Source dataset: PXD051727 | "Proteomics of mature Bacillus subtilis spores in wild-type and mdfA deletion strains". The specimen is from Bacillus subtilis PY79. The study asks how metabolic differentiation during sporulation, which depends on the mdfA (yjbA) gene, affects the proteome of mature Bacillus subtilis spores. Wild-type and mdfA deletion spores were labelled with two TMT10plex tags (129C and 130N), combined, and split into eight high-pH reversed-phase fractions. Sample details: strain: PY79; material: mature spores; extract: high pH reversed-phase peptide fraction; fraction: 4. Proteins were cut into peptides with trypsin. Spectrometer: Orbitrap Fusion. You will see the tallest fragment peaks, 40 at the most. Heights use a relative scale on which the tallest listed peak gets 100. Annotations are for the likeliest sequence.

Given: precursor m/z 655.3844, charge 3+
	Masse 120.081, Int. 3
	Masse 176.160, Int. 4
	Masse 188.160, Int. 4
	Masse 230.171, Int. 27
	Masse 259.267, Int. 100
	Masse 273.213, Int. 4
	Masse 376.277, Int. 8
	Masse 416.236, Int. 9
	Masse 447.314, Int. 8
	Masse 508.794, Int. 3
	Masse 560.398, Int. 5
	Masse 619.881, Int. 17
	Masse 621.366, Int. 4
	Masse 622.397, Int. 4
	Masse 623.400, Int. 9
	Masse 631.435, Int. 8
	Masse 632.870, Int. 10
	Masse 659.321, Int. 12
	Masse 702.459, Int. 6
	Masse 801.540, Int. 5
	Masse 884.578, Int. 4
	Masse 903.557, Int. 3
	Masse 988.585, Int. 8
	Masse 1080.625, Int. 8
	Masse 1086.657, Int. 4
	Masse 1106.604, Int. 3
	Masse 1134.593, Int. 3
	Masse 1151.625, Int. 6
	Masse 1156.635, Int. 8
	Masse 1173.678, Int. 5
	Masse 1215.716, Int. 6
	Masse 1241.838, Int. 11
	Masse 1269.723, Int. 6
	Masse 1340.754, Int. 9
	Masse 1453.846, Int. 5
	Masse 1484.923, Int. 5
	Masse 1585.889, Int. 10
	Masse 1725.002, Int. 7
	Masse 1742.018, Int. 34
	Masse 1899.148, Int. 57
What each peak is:
- 230.171: intact tag
- 273.213: a1
- 376.277: y1
- 416.236: b2
- 447.314: y2
- 508.794: b5²⁺
- 560.398: y3
- 631.435: y4
- 659.321: b4
- 801.540: y6
- 884.578: y7-CH4SO
- 1156.635: b7-CH4SO
- 1241.838: y8-CH4SO
- 1269.723: b8-CH4SO
- 1340.754: b9-CH4SO
- 1453.846: b10-CH4SO
- 1484.923: y10-CH4SO
Suggested sequence: (+229.16)-ADQDK(+229.16)M(+15.99)GIALAK(+229.16) (highly likely)
Mass error: -3.4 ppm
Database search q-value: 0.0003
Organism: Bacillus subtilis
Residues the ladder does not order: A1-D2, Q3-D4, G7-I8